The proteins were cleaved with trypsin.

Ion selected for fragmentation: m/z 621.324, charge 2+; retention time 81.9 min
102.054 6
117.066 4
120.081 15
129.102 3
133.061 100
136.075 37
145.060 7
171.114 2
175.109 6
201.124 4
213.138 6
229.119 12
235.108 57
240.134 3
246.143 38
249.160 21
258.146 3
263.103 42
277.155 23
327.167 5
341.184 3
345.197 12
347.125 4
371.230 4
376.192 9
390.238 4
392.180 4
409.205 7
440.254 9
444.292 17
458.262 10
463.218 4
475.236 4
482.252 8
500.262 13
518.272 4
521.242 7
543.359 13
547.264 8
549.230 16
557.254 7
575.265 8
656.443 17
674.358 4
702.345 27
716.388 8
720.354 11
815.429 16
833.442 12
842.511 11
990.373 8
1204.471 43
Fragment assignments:
- 133.061: y1 +N
- 246.143: y2 +L
- 409.205: y3 +Y
- 263.103: b2 +DF
- 376.192: b3 +L
- 463.218: b4 +S
- 720.354: b7 +GTV
- 833.442: b8 +L
- 229.119: y2-NH3
- 392.180: y3-NH3
- 702.345: b7-H2O
- 815.429: b8-H2O
- 235.108: a2
- 117.066: int(SG-CO)
- 145.060: int(SG)
- 201.124: int(LS)
- 240.134: int(LSG-H2O)
- 249.160: int(LY-CO)
- 258.146: int(LSG)
- 277.155: int(LY)
- 371.230: int(GTVL)
- 390.238: int(LYL)
- 120.081: imm. F
- 136.075: imm. Y
Rank 1: DFLSGTVLYLN (confident)
PTMs: none | Monoisotopic mass: 1240.6340 Da | Matched intensity: 64% | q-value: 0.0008